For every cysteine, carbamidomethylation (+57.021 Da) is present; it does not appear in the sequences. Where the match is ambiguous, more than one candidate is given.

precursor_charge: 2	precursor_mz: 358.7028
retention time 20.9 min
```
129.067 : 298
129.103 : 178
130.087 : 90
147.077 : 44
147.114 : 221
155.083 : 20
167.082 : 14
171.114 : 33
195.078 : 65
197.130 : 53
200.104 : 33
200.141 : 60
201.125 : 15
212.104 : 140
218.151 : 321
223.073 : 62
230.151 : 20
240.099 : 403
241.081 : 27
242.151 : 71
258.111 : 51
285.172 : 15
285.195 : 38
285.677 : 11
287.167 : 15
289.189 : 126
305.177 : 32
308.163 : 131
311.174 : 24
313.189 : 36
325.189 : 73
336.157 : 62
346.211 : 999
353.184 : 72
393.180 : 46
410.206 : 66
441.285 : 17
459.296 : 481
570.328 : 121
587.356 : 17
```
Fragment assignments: 129.067 int GA, 129.103 y1-18, 130.087 y1-17, 147.114 y1, 171.114 int IG, 200.104 int GAA, 200.141 y2-18, 201.125 y2-17, 218.151 y2, 230.151 y5^2+, 240.099 b2-18, 241.081 b2-17, 242.151 int QI, 258.111 b2, 289.189 y3, 313.189 int IGAA, 346.211 y4, 353.184 b3-18, 410.206 b4-18, 459.296 y5, 570.328 y6-17, 587.356 y6
Likeliest peptide: EQIGAAK (99%)
Modifications: none
Molecular formula: C30H53N9O11
Precursor error: +6.4 ppm
Backbone bonds with an ion: 6 of 6
Neutral mass: 715.391 Da
Stretches of unproven order: none

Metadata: Species sampled: Homo sapiens. Proteins were proteolysed with trypsin. MS/MS fragmentation: HCD.